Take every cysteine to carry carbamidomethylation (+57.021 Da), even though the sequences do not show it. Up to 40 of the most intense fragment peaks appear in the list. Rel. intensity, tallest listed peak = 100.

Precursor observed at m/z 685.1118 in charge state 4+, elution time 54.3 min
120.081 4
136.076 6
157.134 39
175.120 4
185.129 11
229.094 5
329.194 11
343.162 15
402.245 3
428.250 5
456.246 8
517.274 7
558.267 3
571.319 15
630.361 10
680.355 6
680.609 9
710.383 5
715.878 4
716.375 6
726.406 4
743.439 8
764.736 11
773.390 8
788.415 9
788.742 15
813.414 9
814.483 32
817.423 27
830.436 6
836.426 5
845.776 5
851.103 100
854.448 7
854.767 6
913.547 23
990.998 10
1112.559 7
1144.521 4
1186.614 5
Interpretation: GGAVSAAELLEVGILDEQAVQGLREGR
ID confidence: low
Alternative assignments: none in contention
Measured neutral mass: 2736.418 Da
Identified fragments:
| m/z | ion |
|---|---|
| 329.194 | y9^3+ |
| 630.361 | y5 |
| 680.609 | prec-H2O^4+ |
| 517.274 | y4 |
| 175.120 | y1 |

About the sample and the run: Sample: Homo sapiens. Precursor fragmentation: HCD.